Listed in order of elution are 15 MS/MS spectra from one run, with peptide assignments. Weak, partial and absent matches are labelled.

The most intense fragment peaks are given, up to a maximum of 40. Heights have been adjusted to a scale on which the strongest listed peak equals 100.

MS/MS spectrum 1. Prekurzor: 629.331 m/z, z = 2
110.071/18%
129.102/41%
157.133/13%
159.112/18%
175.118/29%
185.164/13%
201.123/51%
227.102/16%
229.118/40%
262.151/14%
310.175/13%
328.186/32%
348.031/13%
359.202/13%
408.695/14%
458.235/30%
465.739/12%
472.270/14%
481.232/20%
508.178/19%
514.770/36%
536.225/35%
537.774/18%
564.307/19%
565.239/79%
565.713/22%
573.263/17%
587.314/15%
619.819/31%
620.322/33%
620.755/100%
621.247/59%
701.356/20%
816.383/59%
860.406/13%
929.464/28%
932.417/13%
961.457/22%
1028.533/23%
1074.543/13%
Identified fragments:
ion	m/z
y1	175.118
y4	458.235
y5	573.263
y6	701.356
y7	816.383
y7++	408.695
y8	929.464
y9	1028.533
y9++	514.770
y10++	564.307
b2	229.118
b3	328.186
b3-H2O	310.175
a2	201.123
precursor-H2O++	619.819
precursor-H2O++ isotope	620.322
Proposed sequence: EVVIDKDEGPR isolated at M+1
Probability: 99%
Modified residues: none
Molecular formula: C53H89N15O20

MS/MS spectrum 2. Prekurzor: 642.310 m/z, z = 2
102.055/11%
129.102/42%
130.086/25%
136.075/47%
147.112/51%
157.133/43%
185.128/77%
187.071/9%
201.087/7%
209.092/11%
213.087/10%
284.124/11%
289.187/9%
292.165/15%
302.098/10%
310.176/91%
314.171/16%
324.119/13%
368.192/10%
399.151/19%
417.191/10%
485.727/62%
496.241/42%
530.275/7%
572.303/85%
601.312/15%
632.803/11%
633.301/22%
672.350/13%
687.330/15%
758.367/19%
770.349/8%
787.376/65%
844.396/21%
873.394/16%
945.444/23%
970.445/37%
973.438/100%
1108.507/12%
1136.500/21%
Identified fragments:
ion	m/z
y1	147.112
y2	310.176
y4	496.241
b3	417.191
b4	530.275
b5	601.312
b6	672.350
b7	787.376
b8	844.396
b9	973.438
b10	1136.500
y1-H2O	129.102
y1-NH3	130.086
y2-H2O	292.165
y10-H2O	1108.507
b7-NH3	770.349
a9	945.444
precursor-H2O++	632.803
precursor-NH3++	633.301
IA-CO internal	157.133
IA internal	185.128
AD internal	187.071
DGE internal	302.098
EIA internal	314.171
immonium E	102.055
immonium Y	136.075
Proposed sequence: RMEIAADGEYK isolated at M+1
Probability: 99%
Modified residues: none
Molecular formula: C54H87N15O19S

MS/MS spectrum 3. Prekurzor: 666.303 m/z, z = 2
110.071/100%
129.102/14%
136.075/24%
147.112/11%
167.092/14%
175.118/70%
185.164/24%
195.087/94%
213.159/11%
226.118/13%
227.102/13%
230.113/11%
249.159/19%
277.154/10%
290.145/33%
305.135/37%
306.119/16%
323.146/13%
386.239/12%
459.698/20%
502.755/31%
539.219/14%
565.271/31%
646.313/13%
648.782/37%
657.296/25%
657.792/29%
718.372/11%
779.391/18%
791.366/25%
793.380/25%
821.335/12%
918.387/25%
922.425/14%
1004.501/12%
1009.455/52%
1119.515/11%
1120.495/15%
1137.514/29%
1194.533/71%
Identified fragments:
ion	m/z
y1	175.118
y2	290.145
y5	646.313
y6	793.380
y7	922.425
y8	1009.455
y9	1137.514
y10	1194.533
b2	195.087
b3	323.146
b5	539.219
y9-NH3	1120.495
b3-H2O	305.135
b3-NH3	306.119
a2	167.092
precursor-H2O++	657.296
precursor-NH3++	657.792
immonium H	110.071
Proposed sequence: HGQSEFNVE[Methyl]DR
Probability: 80%
Also possible: HGQSEFNVED[Methyl]R (10%)

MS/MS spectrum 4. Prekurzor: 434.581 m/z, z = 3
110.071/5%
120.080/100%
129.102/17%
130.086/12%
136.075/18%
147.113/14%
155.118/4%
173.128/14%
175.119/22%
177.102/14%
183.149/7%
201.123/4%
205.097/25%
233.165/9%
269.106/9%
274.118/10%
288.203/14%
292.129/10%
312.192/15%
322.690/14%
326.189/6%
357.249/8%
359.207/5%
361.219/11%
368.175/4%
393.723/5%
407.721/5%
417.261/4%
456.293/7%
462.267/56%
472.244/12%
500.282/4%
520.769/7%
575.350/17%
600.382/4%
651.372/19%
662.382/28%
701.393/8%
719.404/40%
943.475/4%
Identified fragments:
ion	m/z
y1	147.113
y3	357.249
b3	417.261
b5	651.372
b5++	326.189
b6++	407.721
b7	943.475
b7++	472.244
b8++	520.769
y1-H2O	129.102
y1-NH3	130.086
a2	233.165
immonium H	110.071
immonium F	120.080
immonium Y	136.075
Proposed sequence: FLRPHYEPLK isolated at M+2
Probability: 99%
Modified residues: none
Molecular formula: C63H94N16O14

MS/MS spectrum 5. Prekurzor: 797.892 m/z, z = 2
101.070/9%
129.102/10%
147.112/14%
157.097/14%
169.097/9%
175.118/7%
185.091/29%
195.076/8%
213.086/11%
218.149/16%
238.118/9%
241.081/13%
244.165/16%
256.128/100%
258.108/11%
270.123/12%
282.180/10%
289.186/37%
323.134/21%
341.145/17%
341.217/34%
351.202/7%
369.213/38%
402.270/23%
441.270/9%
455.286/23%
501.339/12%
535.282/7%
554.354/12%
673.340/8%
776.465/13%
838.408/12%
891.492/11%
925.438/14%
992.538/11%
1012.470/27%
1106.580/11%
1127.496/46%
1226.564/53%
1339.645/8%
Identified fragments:
ion	m/z
y1	147.112
y2	218.149
y3	289.186
y4	402.270
y5	501.339
y7	776.465
y8	891.492
y9	992.538
y10	1106.580
y1-H2O	129.102
y12-H2O++	673.340
b2-H2O	213.086
b3-H2O	341.145
QVI internal	341.217
immonium Q	101.070
Proposed sequence: ETQENTDFQVIAAK isolated at M+1
Probability: 99%
Modified residues: none
Molecular formula: C68H108N18O26

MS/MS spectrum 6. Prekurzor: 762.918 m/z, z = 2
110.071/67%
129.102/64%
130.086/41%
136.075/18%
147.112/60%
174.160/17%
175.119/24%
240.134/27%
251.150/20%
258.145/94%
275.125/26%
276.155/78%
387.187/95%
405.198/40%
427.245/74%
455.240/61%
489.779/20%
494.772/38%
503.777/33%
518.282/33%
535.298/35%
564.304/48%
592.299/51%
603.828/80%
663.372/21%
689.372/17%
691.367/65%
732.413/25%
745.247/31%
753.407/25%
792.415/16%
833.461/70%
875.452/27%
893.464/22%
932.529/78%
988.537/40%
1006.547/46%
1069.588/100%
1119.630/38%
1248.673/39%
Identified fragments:
ion	m/z
y1	147.112
y2	276.155
y3	405.198
y4	518.282
y6	732.413
y7	833.461
y8	932.529
y9	1069.588
y9++	535.298
y10++	603.828
b4	455.240
b5	592.299
b6	691.367
b7	792.415
b8	893.464
b9	1006.547
b9++	503.777
b10	1119.630
b11	1248.673
y1-H2O	129.102
y1-NH3	130.086
y2-H2O	258.145
y3-H2O	387.187
b8-H2O	875.452
b9-H2O	988.537
b9-H2O++	494.772
a4	427.245
a5	564.304
a6	663.372
precursor-H2O++	753.407
LH internal	251.150
HH internal	275.125
immonium H	110.071
Proposed sequence: FGLHHVTTLIEEK isolated at M+1
Probability: 99%
Modified residues: none
Molecular formula: C70H110N18O20

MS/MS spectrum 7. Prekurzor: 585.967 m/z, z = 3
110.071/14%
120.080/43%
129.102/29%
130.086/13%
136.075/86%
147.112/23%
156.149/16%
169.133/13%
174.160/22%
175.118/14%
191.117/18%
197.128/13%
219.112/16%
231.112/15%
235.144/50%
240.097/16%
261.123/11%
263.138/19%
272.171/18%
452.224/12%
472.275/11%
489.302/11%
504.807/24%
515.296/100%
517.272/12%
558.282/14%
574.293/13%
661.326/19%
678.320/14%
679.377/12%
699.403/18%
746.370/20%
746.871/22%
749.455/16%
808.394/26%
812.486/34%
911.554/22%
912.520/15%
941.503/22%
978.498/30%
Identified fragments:
ion	m/z
y1	175.118
y5	517.272
y6	574.293
y7	661.326
y8	808.394
y10	978.498
y11++	558.282
y15++	746.370
b2	263.138
b15++	746.871
a2	235.144
AF-CO internal	191.117
AF internal	219.112
immonium H	110.071
immonium F	120.080
immonium Y	136.075
Proposed sequence: VYAFASHGIFSGPASSR isolated at M+2
Probability: 90%
Modified residues: none
Molecular formula: C80H116N22O23

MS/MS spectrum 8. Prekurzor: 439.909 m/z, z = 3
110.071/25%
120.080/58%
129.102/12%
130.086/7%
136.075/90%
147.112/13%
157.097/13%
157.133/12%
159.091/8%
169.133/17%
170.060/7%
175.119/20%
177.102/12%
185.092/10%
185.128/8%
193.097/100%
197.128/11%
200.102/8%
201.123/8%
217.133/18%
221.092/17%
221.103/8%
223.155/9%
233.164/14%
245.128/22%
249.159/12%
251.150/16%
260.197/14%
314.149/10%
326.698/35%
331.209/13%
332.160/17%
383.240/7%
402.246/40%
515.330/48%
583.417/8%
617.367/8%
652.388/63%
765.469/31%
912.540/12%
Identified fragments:
ion	m/z
y1	175.119
y3	331.209
y4	402.246
y5	515.330
y6	652.388
y6++	326.698
y7	765.469
y7++	383.240
y8	912.540
b2	221.092
a2	193.097
GV-CO internal	129.102
GV internal	157.097
LA-CO internal	157.133
SP internal	185.092
LA internal	185.128
PF-CO internal	217.133
IH-CO internal	223.155
PF internal	245.128
IH internal	251.150
SPF-H2O internal	314.149
SPF internal	332.160
immonium H	110.071
immonium F	120.080
immonium Y	136.075
Proposed sequence: GYSPFIHLAGVR isolated at M+1
Probability: 99%
Modified residues: none
Molecular formula: C62H93N17O15

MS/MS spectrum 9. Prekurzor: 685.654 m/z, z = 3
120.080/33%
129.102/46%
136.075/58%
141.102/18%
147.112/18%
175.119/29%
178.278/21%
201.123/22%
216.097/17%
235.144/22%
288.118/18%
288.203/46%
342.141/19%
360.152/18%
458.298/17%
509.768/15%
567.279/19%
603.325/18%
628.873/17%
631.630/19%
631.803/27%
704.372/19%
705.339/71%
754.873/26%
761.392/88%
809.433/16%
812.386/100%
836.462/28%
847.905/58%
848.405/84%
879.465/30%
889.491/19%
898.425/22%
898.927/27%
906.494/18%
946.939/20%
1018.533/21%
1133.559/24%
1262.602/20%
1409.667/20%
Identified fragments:
ion	m/z
y1	175.119
y2	288.203
y4	603.325
y5	704.372
y6	761.392
y7	889.491
y8	1018.533
y8++	509.768
y9	1133.559
y9++	567.279
y10	1262.602
y10++	631.803
y11	1409.667
y11++	705.339
y12++	754.873
y13++	812.386
y14++	847.905
y15++	898.425
b4	360.152
y16-NH3++	946.939
b4-H2O	342.141
NT internal	216.097
TAD internal	288.118
immonium F	120.080
y14++ isotope	848.405
y15++ isotope	898.927
Proposed sequence: GSNTADVFEDEKGTWELR isolated at M+1
Probability: 99%
Modified residues: none
Molecular formula: C88H132N24O33

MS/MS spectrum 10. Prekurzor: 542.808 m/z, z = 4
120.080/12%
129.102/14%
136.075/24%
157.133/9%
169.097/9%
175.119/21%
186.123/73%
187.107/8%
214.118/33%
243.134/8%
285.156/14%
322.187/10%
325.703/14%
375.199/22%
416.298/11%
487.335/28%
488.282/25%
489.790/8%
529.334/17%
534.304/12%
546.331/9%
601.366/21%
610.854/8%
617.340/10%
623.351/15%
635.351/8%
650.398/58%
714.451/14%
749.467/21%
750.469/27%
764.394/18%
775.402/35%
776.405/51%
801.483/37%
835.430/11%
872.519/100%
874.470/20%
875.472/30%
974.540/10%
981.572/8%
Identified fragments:
ion	m/z
y5	623.351
y8++	489.790
y9++	546.331
y10++	610.854
b3++	186.123
b4	534.304
b5	635.351
b6	764.394
b7	835.430
y1-H2O	129.102
b5-H2O	617.340
immonium Y	136.075
Proposed sequence: R[Methyl]LSYTEAIEILNKPEHLK
Probability: 85%
Modified residues: methylation on R1
Molecular formula: C98H162N26O29

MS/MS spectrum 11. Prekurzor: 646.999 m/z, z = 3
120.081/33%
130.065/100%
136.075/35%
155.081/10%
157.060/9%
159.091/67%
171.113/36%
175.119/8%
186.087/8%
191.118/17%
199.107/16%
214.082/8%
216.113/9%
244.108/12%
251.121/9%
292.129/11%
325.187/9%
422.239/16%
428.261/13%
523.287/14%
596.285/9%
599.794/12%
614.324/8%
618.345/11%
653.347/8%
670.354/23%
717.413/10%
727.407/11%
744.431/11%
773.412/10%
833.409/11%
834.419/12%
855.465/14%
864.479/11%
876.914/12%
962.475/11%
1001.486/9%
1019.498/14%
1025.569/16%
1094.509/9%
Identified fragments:
ion	m/z
y6	618.345
y7	717.413
y8	864.479
a2	191.118
immonium F	120.081
immonium Y	136.075
Proposed sequence: AFAEQHNLYFVEASALK isolated at M+1
Probability: 60%

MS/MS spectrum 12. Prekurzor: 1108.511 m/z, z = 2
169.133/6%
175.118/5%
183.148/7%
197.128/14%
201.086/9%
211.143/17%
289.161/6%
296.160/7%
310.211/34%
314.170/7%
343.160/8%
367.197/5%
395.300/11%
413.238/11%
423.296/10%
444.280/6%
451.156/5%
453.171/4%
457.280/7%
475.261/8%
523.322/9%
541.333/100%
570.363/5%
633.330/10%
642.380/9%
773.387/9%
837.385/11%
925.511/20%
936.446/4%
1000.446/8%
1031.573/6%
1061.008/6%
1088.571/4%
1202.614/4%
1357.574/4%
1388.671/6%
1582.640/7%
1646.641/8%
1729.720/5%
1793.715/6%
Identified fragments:
ion	m/z
y1	175.118
y2	289.161
y4	475.261
y6	633.330
b2	211.143
b3	310.211
b4	423.296
b5	570.363
a2	183.148
a4	395.300
PVIF internal	457.280
Proposed sequence: LPVIFACENN[Deamidated]EYGMGTSVNR isolated at M+1
Probability: 50%
Also possible: LPVIFACEN[Deamidated]NEYGMGTSVNR isolated at M+1 (40%)

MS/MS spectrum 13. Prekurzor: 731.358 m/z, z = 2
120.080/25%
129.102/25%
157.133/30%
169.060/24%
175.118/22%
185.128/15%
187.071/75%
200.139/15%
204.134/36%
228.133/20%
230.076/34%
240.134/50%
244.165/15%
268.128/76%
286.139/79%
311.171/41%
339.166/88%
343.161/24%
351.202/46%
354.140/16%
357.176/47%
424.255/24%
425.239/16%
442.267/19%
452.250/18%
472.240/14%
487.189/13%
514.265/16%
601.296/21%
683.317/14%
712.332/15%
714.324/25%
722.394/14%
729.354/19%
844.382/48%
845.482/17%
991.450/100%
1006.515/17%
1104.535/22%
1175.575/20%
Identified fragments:
ion	m/z
y2	204.134
y3	351.202
y4	514.265
y5	601.296
y6	729.354
y7	844.382
y8	991.450
y9	1104.535
y10	1175.575
b2	187.071
b3	286.139
b4	357.176
y1-H2O	129.102
y6-NH3	712.332
b2-H2O	169.060
b3-H2O	268.128
b4-H2O	339.166
b5-H2O	452.250
AI-CO internal	157.133
AI internal	185.128
GVA internal	228.133
immonium F	120.080
Proposed sequence: EGVAIFDQSYFGK isolated at M+1
Probability: 99%
Modified residues: none
Molecular formula: C68H97N15O21

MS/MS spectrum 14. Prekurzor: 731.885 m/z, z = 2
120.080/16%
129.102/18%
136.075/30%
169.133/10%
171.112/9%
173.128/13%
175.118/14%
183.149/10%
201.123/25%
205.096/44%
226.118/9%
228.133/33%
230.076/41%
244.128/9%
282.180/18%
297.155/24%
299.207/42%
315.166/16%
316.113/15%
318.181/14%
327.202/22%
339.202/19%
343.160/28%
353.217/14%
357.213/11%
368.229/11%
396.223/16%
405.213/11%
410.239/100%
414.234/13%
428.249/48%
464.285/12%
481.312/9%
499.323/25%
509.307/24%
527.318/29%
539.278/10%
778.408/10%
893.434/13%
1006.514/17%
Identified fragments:
ion	m/z
y1	175.118
y6	778.408
y7	893.434
y8	1006.514
b2	230.076
b3	343.160
y3-NH3	368.229
a3	315.166
immonium Y	136.075
Proposed sequence: DNLLLDTYEPIR isolated at M+1
Probability: 99%
Modified residues: none
Molecular formula: C65H104N16O22

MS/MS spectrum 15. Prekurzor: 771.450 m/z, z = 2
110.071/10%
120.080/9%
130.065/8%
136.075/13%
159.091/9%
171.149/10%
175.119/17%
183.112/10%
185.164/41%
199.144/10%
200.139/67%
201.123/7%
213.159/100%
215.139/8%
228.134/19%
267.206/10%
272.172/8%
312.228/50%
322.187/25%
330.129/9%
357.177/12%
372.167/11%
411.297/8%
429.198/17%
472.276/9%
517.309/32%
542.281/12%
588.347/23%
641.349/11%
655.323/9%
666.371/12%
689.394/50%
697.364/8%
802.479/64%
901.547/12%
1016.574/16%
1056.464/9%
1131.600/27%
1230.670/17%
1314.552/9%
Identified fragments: no assignments
Proposed sequence: no confident match

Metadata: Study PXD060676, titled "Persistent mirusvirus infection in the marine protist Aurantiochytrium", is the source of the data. The sample: organism: Aurantiochytrium limacinum; strain: ATCC MYA-1381. Protein cleavage by trypsin. Setup: Orbitrap Fusion Lumos, HCD.